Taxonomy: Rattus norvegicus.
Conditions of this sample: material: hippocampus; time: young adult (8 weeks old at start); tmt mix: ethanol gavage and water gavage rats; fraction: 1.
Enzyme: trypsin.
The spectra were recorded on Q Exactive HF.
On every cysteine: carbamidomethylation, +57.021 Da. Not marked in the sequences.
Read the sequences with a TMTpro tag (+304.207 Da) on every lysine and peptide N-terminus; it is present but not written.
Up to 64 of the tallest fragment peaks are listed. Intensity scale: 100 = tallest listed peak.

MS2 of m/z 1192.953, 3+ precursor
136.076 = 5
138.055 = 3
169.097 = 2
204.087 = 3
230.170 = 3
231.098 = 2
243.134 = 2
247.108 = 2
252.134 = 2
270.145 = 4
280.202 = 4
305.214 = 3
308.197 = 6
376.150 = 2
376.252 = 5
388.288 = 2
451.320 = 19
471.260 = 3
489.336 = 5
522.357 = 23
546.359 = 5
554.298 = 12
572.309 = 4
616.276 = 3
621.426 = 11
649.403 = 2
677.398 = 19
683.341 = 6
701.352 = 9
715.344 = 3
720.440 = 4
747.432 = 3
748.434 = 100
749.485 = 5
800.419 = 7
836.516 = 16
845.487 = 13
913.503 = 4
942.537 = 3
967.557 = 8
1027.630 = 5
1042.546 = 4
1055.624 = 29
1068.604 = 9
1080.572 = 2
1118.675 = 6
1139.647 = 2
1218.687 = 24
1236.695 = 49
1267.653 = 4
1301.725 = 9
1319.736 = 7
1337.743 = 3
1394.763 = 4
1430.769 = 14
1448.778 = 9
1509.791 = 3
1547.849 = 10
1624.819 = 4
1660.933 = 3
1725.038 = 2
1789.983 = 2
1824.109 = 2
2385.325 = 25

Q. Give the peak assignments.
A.
* 451.32 = y1 +K
* 522.36 = y2 +A
* 621.43 = y3 +V
* 749.49 = y4 +Q
* 836.52 = y5 +S
* 967.56 = y6 +M
* 1068.60 = y7 +T
* 1139.65 = y8 +A
* 1236.70 = y9 +P
* 1337.74 = y10 +T
* 1394.76 = y11 +G
* 1509.79 = y12 +D
* 1624.82 = y13 +D
* 376.25 = b1 +A
* 489.34 = b2 +I
* 546.36 = b3 +G
* 677.40 = b4 +M
* 748.43 = b5 +A
* 845.49 = b6 +P
* 942.54 = b7 +P
* 1055.62 = b8 +I
* 1218.69 = b9 +Y
* 1319.74 = b10 +T
* 1448.78 = b11 +E
* 1547.85 = b12 +V
* 1660.93 = b13 +L
* 1789.98 = b14 +E
* 1301.73 = b10-H2O
* 1430.77 = b11-H2O
* 649.40 = a4
* 720.44 = a5
* 1027.63 = a8
* 169.10 = int AP
* 231.10 = int TE
* 243.13 = int LE
* 252.13 = int TPA-H2O
* 270.15 = int TPA
* 308.20 = int PPI
* 471.26 = int PPIY
* 572.31 = int PPIYT
* 616.28 = int PATMSQ
* 701.35 = int PPIYTE
* 136.08 = Imm-Y
* 305.21 = intact tag

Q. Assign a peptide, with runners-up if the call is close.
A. AIGMAPPIYTEVLEYDDGTPATMSQVAK (very high)

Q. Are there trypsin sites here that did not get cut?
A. There are none.

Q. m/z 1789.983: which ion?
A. The identity of the m/z 1789.983 peak is b14: the first 14 residues (AIGMAPPIYTEVLE), charge 1+.

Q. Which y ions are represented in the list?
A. y1, y2, y3, y4, y5, y6, y7, y8, y9, y10, y11, y12 and y13.

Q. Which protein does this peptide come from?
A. Cytochrome c-1 (Cyc1, D3ZFQ8), residues 242 to 269.